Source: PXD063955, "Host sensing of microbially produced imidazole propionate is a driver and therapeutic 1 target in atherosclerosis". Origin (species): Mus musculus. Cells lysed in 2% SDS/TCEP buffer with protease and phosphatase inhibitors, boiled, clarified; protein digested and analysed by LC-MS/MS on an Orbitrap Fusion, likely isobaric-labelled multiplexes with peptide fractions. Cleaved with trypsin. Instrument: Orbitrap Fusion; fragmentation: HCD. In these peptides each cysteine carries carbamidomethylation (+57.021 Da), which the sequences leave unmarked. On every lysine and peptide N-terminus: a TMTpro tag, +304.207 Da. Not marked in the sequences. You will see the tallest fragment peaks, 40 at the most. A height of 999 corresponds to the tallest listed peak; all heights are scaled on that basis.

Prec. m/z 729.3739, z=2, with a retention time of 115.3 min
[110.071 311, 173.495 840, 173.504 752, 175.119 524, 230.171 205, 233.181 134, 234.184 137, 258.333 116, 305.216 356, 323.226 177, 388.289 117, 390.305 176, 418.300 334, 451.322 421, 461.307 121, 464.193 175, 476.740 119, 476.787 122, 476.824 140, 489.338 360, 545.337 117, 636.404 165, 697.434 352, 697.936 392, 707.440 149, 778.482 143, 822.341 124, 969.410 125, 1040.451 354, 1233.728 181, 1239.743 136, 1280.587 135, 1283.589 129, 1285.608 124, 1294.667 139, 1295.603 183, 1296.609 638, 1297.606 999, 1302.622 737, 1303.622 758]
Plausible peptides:
* LAFAASECER (almost certain)
Mods: only the fixed ones
Formula: C56[13C]7H101N15[15N]2O20S
Calculated monoisotopic mass: 1456.7305 Da
Share of listed intensity explained: 25%
Bonds covered: 7 of 9
Source protein: Valine--tRNA ligase, mitochondrial (Vars2, Q3U2A8)
Protein positions: 787-796
Species: Mus musculus
Observed mass: 1456.733 Da
Order taken from the database: S6-E7, C8-E9
Assigned peaks: 175.119 [y1], 464.193 [y3], 822.341 [y7], 969.410 [y8], 1040.451 [y9], 418.300 [b1], 489.338 [b2], 636.404 [b3], 707.440 [b4], 778.482 [b5], 390.305 [a1], 305.216 [intact tag]